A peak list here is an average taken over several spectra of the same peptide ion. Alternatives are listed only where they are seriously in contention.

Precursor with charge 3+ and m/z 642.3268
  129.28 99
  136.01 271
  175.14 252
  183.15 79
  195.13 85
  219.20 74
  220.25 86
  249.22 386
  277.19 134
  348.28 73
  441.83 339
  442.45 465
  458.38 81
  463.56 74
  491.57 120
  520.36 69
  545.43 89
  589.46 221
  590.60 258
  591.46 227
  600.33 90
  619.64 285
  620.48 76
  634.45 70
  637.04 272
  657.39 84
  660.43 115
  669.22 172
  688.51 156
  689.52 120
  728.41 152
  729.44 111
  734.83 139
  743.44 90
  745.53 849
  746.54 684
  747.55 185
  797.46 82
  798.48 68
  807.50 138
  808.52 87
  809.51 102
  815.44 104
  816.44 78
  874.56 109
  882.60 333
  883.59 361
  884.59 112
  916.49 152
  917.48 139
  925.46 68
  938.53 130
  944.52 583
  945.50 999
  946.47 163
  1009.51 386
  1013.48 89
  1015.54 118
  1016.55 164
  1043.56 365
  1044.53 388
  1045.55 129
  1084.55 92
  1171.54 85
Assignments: y7 at 745.53, b9 at 944.52, b10 at 1043.56, y8^2+ at 441.83, y8 at 882.60, b12^2+ at 619.64, y1 at 175.14, y5 at 589.46, b13^2+ at 669.22, y6 at 688.51, b7 at 728.41, b14^2+ at 734.83, y9^2+ at 491.57, b8 at 815.44, a1 at 129.28, b5 at 600.33, b6 at 657.39, b8-18 at 797.46, y4 at 458.38
Potential peptides:
1) RDEQAGASEVHGVMIAVR, 99%
Modified residues: none | Share of listed intensity explained: 35% | Stretches of unproven order: R1-A5, I15-V17

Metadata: The sample was sourced from Zea mays. The fragments were produced by HCD. MS2 resolution: low (0.5 m/z tolerance).